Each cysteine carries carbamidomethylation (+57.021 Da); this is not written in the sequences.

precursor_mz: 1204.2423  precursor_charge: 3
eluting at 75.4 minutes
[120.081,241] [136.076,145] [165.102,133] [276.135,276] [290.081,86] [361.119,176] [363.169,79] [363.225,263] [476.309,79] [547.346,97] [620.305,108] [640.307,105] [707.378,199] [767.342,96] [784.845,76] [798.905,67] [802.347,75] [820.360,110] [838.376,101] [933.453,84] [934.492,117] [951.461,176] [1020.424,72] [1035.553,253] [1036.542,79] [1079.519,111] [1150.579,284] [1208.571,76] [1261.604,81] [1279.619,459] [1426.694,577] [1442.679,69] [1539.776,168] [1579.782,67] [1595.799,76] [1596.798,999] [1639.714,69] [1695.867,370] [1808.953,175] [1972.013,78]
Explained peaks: 363.225: y3 +HAK[Label:13C(6)15N(2)]; 476.309: y4 +I; 547.346: y5 +A; 707.378: y6 +C; 1035.553: y9 +TNL; 1150.579: y10 +D; 1426.694: y12 +FE; 1539.776: y13 +L; 1596.798: y14 +G; 798.905: y14++; 1695.867: y15 +V; 1808.953: y16 +L; 1972.013: y17 +Y; 276.135: b2 +FQ; 363.169: b3 +S; 620.305: b6 +SAV; 767.342: b7 +M[Oxidation]; 838.376: b8 +A; 951.461: b9 +L; 1079.519: b10 +Q; 1208.571: b11 +E; 1639.714: b15; 1579.782: y14-NH3; 933.453: b9-H2O; 1261.604: b12-H2O; 290.081: int. CE; 361.119: int. EAC; 120.081: Imm-F; 136.076: Imm-Y
Peptide call: FQSSAVM[Oxidation]ALQEACEAYLVGLFEDTNLCAIHAK[Label:13C(6)15N(2)] (almost certain, 99%)
PTMs: oxidation on M7 and a heavy SILAC label on K32
Molecular formula: C151[13C]6H244N38[15N]2O51S3
Backbone bonds with an ion: 20 of 31
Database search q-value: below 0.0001
Protein match: Histone H3.1 (H3C1, P68431)
Precursor neutral mass: 3609.705 Da
Order taken from the database: F1-Q2, S4-V6, A12-A15, F21-E22, T24-L26, H30-K32

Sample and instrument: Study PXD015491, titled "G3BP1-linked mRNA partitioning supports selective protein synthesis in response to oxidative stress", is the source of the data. Sample organism: Homo sapiens. The sample: strain: PC-3; material: cells; extract: streptavidin pull-down of APEX-biotinylated proteins; silac mix: light empty-vector APEX control and heavy APEX-G3BP1. The proteins were cleaved with trypsin. Peptides were fragmented with HCD and the spectra were recorded on Orbitrap Fusion Lumos.